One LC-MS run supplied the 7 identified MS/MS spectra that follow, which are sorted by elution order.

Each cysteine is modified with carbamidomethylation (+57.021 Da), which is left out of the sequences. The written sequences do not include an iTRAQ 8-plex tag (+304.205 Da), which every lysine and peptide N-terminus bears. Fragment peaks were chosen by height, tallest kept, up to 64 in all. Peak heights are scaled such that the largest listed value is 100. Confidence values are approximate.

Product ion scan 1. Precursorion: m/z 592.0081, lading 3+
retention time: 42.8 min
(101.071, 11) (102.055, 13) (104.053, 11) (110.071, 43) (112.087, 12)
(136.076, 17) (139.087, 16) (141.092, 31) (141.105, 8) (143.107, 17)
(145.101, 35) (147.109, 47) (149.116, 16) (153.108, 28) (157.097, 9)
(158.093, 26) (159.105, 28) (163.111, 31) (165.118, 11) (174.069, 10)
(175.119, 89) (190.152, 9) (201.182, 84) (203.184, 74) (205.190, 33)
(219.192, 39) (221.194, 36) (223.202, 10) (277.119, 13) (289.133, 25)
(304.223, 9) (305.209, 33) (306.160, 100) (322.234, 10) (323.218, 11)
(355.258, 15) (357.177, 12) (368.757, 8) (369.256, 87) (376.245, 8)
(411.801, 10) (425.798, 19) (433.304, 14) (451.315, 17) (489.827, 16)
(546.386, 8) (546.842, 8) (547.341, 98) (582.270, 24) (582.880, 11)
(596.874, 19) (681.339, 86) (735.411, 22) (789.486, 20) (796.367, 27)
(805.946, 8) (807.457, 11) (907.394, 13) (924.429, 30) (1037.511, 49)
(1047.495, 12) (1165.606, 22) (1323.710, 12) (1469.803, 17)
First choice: KLQDVFEMR, 99%
Formula: C65[13C]14H132N20[15N]2O21S
Monoisotopic mass: 1773.0068 Da
Share of listed intensity explained: 46%
Bonds covered: 7 of 8
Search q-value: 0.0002
Order taken from the database: F6-E7
Assigned peaks:
(101.071, 11) [imm Q] (102.055, 13) [imm E] (104.053, 11) [imm M] (110.071, 43) [?] (112.087, 12) [imm R-NH3]
(136.076, 17) [?] (139.087, 16) [?] (141.092, 31) [?] (141.105, 8) [?] (143.107, 17) [?]
(145.101, 35) [?] (147.109, 47) [?] (149.116, 16) [?] (153.108, 28) [?] (157.097, 9) [?]
(158.093, 26) [y1-NH3] (159.105, 28) [?] (163.111, 31) [?] (165.118, 11) [?] (174.069, 10) [?]
(175.119, 89) [y1] (190.152, 9) [?] (201.182, 84) [?] (203.184, 74) [?] (205.190, 33) [?]
(219.192, 39) [?] (221.194, 36) [?] (223.202, 10) [?] (277.119, 13) [int. FE] (289.133, 25) [y2-NH3]
(304.223, 9) [?] (305.209, 33) [?] (306.160, 100) [y2] (322.234, 10) [?] (323.218, 11) [?]
(355.258, 15) [?] (357.177, 12) [int. LQD] (368.757, 8) [?] (369.256, 87) [b1++] (376.245, 8) [?]
(411.801, 10) [?] (425.798, 19) [b2++] (433.304, 14) [?] (451.315, 17) [?] (489.827, 16) [b3++]
(546.386, 8) [?] (546.842, 8) [?] (547.341, 98) [b4++] (582.270, 24) [y4] (582.880, 11) [?]
(596.874, 19) [b5++] (681.339, 86) [y5] (735.411, 22) [?] (789.486, 20) [?] (796.367, 27) [y6]
(805.946, 8) [?] (807.457, 11) [?] (907.394, 13) [y7-NH3] (924.429, 30) [y7] (1037.511, 49) [y8]
(1047.495, 12) [?] (1165.606, 22) [?] (1323.710, 12) [?] (1469.803, 17) [?]

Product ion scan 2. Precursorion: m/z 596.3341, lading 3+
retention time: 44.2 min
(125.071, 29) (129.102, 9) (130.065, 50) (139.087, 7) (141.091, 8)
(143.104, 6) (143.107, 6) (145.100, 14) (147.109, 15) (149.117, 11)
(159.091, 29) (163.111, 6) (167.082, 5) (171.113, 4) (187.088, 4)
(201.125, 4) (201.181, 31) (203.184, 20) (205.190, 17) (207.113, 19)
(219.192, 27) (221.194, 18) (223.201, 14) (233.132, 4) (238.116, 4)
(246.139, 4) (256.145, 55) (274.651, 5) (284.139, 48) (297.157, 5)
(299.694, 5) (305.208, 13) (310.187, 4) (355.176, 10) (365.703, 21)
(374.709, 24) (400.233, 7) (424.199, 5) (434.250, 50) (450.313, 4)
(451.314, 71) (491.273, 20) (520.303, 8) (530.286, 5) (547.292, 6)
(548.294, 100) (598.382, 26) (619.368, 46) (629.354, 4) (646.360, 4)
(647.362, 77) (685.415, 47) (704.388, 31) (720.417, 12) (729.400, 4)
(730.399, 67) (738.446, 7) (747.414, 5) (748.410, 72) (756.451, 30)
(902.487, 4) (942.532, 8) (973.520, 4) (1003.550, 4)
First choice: EGGVTPWASFK, 99%
Formula: C69[13C]14H127N19[15N]2O22
Monoisotopic mass: 1785.9875 Da
Share of listed intensity explained: 63%
Bonds covered: 10 of 10
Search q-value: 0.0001
Order taken from the database: none
Assigned peaks:
(125.071, 29) [?] (129.102, 9) [?] (130.065, 50) [?] (139.087, 7) [?] (141.091, 8) [?]
(143.104, 6) [?] (143.107, 6) [?] (145.100, 14) [?] (147.109, 15) [?] (149.117, 11) [?]
(159.091, 29) [imm W] (163.111, 6) [?] (167.082, 5) [?] (171.113, 4) [?] (187.088, 4) [?]
(201.125, 4) [?] (201.181, 31) [?] (203.184, 20) [?] (205.190, 17) [?] (207.113, 19) [?]
(219.192, 27) [?] (221.194, 18) [?] (223.201, 14) [?] (233.132, 4) [?] (238.116, 4) [?]
(246.139, 4) [?] (256.145, 55) [int. PW-CO] (274.651, 5) [?] (284.139, 48) [int. PW] (297.157, 5) [?]
(299.694, 5) [y2++] (305.208, 13) [tag ion] (310.187, 4) [?] (355.176, 10) [int. PWA] (365.703, 21) [?]
(374.709, 24) [?] (400.233, 7) [?] (424.199, 5) [?] (434.250, 50) [b1] (450.313, 4) [?]
(451.314, 71) [y1] (491.273, 20) [b2] (520.303, 8) [?] (530.286, 5) [b3-H2O] (547.292, 6) [?]
(548.294, 100) [b3] (598.382, 26) [y2] (619.368, 46) [a4] (629.354, 4) [b4-H2O] (646.360, 4) [?]
(647.362, 77) [b4] (685.415, 47) [y3] (704.388, 31) [?] (720.417, 12) [a5] (729.400, 4) [?]
(730.399, 67) [b5-H2O] (738.446, 7) [y4-H2O] (747.414, 5) [?] (748.410, 72) [b5] (756.451, 30) [y4]
(902.487, 4) [?] (942.532, 8) [y5] (973.520, 4) [?] (1003.550, 4) [?]

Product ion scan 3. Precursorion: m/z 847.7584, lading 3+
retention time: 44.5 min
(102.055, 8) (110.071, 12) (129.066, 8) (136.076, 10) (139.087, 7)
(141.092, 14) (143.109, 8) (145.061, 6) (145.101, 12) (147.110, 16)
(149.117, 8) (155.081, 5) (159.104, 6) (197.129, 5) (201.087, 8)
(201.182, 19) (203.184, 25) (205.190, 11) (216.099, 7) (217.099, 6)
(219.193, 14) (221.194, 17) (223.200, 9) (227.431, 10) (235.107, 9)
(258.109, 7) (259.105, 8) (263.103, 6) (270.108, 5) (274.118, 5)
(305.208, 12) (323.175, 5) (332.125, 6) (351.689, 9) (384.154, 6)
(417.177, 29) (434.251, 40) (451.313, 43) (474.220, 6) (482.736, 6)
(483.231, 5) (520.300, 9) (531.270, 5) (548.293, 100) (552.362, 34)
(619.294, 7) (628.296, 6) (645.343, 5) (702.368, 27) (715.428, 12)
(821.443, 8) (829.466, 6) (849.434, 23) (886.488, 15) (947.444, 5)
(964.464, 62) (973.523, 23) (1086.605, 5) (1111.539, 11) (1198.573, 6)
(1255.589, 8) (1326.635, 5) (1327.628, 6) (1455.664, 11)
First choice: ENPGFDFSGAEISGNYTK, 99%
Formula: C99[13C]14H169N27[15N]2O37
Monoisotopic mass: 2540.2645 Da
Share of listed intensity explained: 67%
Bonds covered: 17 of 17
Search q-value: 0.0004
Order taken from the database: none
Assigned peaks:
(102.055, 8) [imm E] (110.071, 12) [?] (129.066, 8) [int. GA] (136.076, 10) [imm Y] (139.087, 7) [?]
(141.092, 14) [?] (143.109, 8) [?] (145.061, 6) [int. SG] (145.101, 12) [?] (147.110, 16) [?]
(149.117, 8) [?] (155.081, 5) [int. PG] (159.104, 6) [?] (197.129, 5) [?] (201.087, 8) [int. AE]
(201.182, 19) [?] (203.184, 25) [?] (205.190, 11) [?] (216.099, 7) [int. SGA] (217.099, 6) [?]
(219.193, 14) [?] (221.194, 17) [?] (223.200, 9) [?] (227.431, 10) [?] (235.107, 9) [int. FS]
(258.109, 7) [int. GAE] (259.105, 8) [?] (263.103, 6) [int. FD] (270.108, 5) [?] (274.118, 5) [?]
(305.208, 12) [?] (323.175, 5) [?] (332.125, 6) [?] (351.689, 9) [?] (384.154, 6) [?]
(417.177, 29) [int. PGFD] (434.251, 40) [b1] (451.313, 43) [y1] (474.220, 6) [?] (482.736, 6) [?]
(483.231, 5) [?] (520.300, 9) [a2] (531.270, 5) [b2-NH3] (548.293, 100) [b2] (552.362, 34) [y2]
(619.294, 7) [?] (628.296, 6) [?] (645.343, 5) [b3] (702.368, 27) [b4] (715.428, 12) [y3]
(821.443, 8) [a5] (829.466, 6) [y4] (849.434, 23) [b5] (886.488, 15) [y5] (947.444, 5) [b6-NH3]
(964.464, 62) [b6] (973.523, 23) [y6] (1086.605, 5) [y7] (1111.539, 11) [b7] (1198.573, 6) [b8]
(1255.589, 8) [b9] (1326.635, 5) [b10] (1327.628, 6) [b10 13C] (1455.664, 11) [b11]

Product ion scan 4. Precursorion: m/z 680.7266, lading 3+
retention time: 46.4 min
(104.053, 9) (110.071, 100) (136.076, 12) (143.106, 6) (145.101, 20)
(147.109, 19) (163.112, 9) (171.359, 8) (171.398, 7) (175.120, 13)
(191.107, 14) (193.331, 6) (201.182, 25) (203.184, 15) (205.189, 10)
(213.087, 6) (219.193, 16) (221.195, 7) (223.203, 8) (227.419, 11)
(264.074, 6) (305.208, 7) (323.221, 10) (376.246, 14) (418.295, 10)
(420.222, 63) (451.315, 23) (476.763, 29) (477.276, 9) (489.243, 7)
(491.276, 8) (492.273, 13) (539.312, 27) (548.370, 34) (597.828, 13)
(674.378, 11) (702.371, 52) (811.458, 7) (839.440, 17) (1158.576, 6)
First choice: AYYHLLEQVAPK, 99%
Formula: C82[13C]14H150N22[15N]2O24
Monoisotopic mass: 2039.1665 Da
Share of listed intensity explained: 58%
Bonds covered: 8 of 11
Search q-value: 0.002
Order taken from the database: L6-E7, Q8-A10
Assigned peaks:
(104.053, 9) [?] (110.071, 100) [imm H] (136.076, 12) [imm Y] (143.106, 6) [?] (145.101, 20) [?]
(147.109, 19) [?] (163.112, 9) [?] (171.359, 8) [?] (171.398, 7) [?] (175.120, 13) [?]
(191.107, 14) [?] (193.331, 6) [?] (201.182, 25) [?] (203.184, 15) [?] (205.189, 10) [?]
(213.087, 6) [?] (219.193, 16) [?] (221.195, 7) [?] (223.203, 8) [?] (227.419, 11) [?]
(264.074, 6) [?] (305.208, 7) [?] (323.221, 10) [?] (376.246, 14) [b1] (418.295, 10) [?]
(420.222, 63) [b4++] (451.315, 23) [y1] (476.763, 29) [b5++] (477.276, 9) [?] (489.243, 7) [?]
(491.276, 8) [?] (492.273, 13) [?] (539.312, 27) [b2] (548.370, 34) [y2] (597.828, 13) [b7++]
(674.378, 11) [a3] (702.371, 52) [b3] (811.458, 7) [?] (839.440, 17) [b4] (1158.576, 6) [?]

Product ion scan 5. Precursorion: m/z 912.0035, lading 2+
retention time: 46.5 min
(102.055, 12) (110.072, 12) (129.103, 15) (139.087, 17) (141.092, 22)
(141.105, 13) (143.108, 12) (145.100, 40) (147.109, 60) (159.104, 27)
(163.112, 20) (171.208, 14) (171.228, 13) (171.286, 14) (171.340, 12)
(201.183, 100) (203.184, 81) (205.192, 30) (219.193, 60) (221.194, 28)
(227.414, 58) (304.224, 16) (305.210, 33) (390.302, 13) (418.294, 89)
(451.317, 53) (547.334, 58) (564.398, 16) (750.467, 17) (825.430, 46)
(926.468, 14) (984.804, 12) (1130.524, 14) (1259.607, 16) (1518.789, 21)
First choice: IEYDTFGELK, 99%
Formula: C70[13C]14H131N17[15N]2O25
Monoisotopic mass: 1821.9974 Da
Share of listed intensity explained: 34%
Bonds covered: 7 of 9
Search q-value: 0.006
Order taken from the database: Y3-D4, G7-E8
Assigned peaks:
(102.055, 12) [imm E] (110.072, 12) [?] (129.103, 15) [?] (139.087, 17) [?] (141.092, 22) [?]
(141.105, 13) [?] (143.108, 12) [?] (145.100, 40) [?] (147.109, 60) [?] (159.104, 27) [?]
(163.112, 20) [?] (171.208, 14) [?] (171.228, 13) [?] (171.286, 14) [?] (171.340, 12) [?]
(201.183, 100) [?] (203.184, 81) [?] (205.192, 30) [?] (219.193, 60) [?] (221.194, 28) [?]
(227.414, 58) [?] (304.224, 16) [?] (305.210, 33) [tag ion] (390.302, 13) [a1] (418.294, 89) [b1]
(451.317, 53) [y1] (547.334, 58) [b2] (564.398, 16) [y2] (750.467, 17) [y4] (825.430, 46) [b4]
(926.468, 14) [b5] (984.804, 12) [?] (1130.524, 14) [?] (1259.607, 16) [b8] (1518.789, 21) [?]

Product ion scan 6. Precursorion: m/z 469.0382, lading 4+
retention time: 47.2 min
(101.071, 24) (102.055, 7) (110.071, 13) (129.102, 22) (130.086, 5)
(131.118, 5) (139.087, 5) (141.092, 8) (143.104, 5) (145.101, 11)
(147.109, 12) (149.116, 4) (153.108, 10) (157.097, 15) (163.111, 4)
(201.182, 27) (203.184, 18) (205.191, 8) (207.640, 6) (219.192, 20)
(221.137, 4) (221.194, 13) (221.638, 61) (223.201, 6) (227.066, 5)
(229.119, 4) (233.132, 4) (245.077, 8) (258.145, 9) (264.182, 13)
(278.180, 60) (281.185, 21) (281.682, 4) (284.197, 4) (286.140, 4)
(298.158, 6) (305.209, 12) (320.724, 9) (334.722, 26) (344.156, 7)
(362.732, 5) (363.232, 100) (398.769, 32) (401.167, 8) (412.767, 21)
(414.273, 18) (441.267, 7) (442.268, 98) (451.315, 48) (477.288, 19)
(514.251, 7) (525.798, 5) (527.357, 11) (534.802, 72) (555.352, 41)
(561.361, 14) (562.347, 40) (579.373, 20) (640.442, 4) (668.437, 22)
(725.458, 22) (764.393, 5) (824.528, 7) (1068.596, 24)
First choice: HLLGVEDLLQK, 99%
Formula: C71[13C]14H145N21[15N]2O23
Monoisotopic mass: 1872.1294 Da
Share of listed intensity explained: 74%
Bonds covered: 9 of 10
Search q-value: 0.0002
Order taken from the database: none
Assigned peaks:
(101.071, 24) [imm Q] (102.055, 7) [imm E] (110.071, 13) [imm H] (129.102, 22) [int. GV-CO] (130.086, 5) [?]
(131.118, 5) [?] (139.087, 5) [?] (141.092, 8) [?] (143.104, 5) [?] (145.101, 11) [?]
(147.109, 12) [?] (149.116, 4) [?] (153.108, 10) [?] (157.097, 15) [int. GV] (163.111, 4) [?]
(201.182, 27) [?] (203.184, 18) [?] (205.191, 8) [?] (207.640, 6) [?] (219.192, 20) [?]
(221.137, 4) [?] (221.194, 13) [?] (221.638, 61) [b1++] (223.201, 6) [?] (227.066, 5) [int. ED-H2O]
(229.119, 4) [int. VE] (233.132, 4) [?] (245.077, 8) [int. ED] (258.145, 9) [?] (264.182, 13) [?]
(278.180, 60) [b2++] (281.185, 21) [?] (281.682, 4) [?] (284.197, 4) [int. LLG] (286.140, 4) [int. GVE]
(298.158, 6) [?] (305.209, 12) [tag ion] (320.724, 9) [?] (334.722, 26) [b3++] (344.156, 7) [?]
(362.732, 5) [?] (363.232, 100) [b4++] (398.769, 32) [?] (401.167, 8) [int. GVED] (412.767, 21) [b5++]
(414.273, 18) [a1] (441.267, 7) [?] (442.268, 98) [b1] (451.315, 48) [y1] (477.288, 19) [b6++]
(514.251, 7) [?] (525.798, 5) [b7-H2O++] (527.357, 11) [a2] (534.802, 72) [b7++] (555.352, 41) [b2]
(561.361, 14) [y2-H2O] (562.347, 40) [y2-NH3] (579.373, 20) [y2] (640.442, 4) [a3] (668.437, 22) [b3]
(725.458, 22) [b4] (764.393, 5) [?] (824.528, 7) [b5] (1068.596, 24) [b7]

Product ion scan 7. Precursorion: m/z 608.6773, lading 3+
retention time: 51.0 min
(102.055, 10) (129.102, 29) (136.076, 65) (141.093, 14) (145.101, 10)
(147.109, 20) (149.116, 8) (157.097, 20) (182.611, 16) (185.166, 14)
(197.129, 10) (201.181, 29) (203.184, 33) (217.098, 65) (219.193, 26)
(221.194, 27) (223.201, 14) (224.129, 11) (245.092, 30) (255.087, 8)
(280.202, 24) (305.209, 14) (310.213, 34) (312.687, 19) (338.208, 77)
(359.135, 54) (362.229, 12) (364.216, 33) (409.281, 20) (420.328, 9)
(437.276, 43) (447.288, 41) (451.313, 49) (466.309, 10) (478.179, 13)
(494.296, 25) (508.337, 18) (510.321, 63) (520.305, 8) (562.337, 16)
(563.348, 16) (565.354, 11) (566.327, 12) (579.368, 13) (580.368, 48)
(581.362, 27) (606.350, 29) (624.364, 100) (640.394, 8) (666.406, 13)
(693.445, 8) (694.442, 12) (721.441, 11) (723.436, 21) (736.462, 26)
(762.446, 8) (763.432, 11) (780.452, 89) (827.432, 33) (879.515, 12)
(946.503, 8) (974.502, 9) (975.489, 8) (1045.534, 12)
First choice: GFGFGGFAISAGK, 90%
Formula: C72[13C]14H130N20[15N]2O21
Monoisotopic mass: 1823.0191 Da
Share of listed intensity explained: 13%
Bonds covered: 9 of 12
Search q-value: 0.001
Order taken from the database: F2-G3, F4-G6
Assigned peaks:
(102.055, 10) [?] (129.102, 29) [?] (136.076, 65) [?] (141.093, 14) [?] (145.101, 10) [?]
(147.109, 20) [?] (149.116, 8) [?] (157.097, 20) [?] (182.611, 16) [?] (185.166, 14) [?]
(197.129, 10) [?] (201.181, 29) [?] (203.184, 33) [?] (217.098, 65) [?] (219.193, 26) [?]
(221.194, 27) [?] (223.201, 14) [?] (224.129, 11) [?] (245.092, 30) [?] (255.087, 8) [?]
(280.202, 24) [?] (305.209, 14) [tag ion] (310.213, 34) [?] (312.687, 19) [?] (338.208, 77) [?]
(359.135, 54) [?] (362.229, 12) [b1] (364.216, 33) [?] (409.281, 20) [?] (420.328, 9) [?]
(437.276, 43) [?] (447.288, 41) [?] (451.313, 49) [y1] (466.309, 10) [?] (478.179, 13) [?]
(494.296, 25) [?] (508.337, 18) [y2] (510.321, 63) [?] (520.305, 8) [?] (562.337, 16) [y3-NH3]
(563.348, 16) [?] (565.354, 11) [?] (566.327, 12) [b3] (579.368, 13) [y3] (580.368, 48) [?]
(581.362, 27) [?] (606.350, 29) [?] (624.364, 100) [?] (640.394, 8) [?] (666.406, 13) [y4]
(693.445, 8) [?] (694.442, 12) [?] (721.441, 11) [?] (723.436, 21) [?] (736.462, 26) [?]
(762.446, 8) [?] (763.432, 11) [?] (780.452, 89) [?] (827.432, 33) [b6] (879.515, 12) [?]
(946.503, 8) [a7] (974.502, 9) [b7] (975.489, 8) [?] (1045.534, 12) [b8]

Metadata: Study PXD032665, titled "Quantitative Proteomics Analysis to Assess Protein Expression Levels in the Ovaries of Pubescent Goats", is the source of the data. The sample was prepared from Capra hircus. Recorded for this sample: strain: Anhui white goat; material: ovary; itraq mix: prepubertal and pubertal ovaries. Proteolytic enzyme: trypsin. The measurements were made on Q Exactive HF.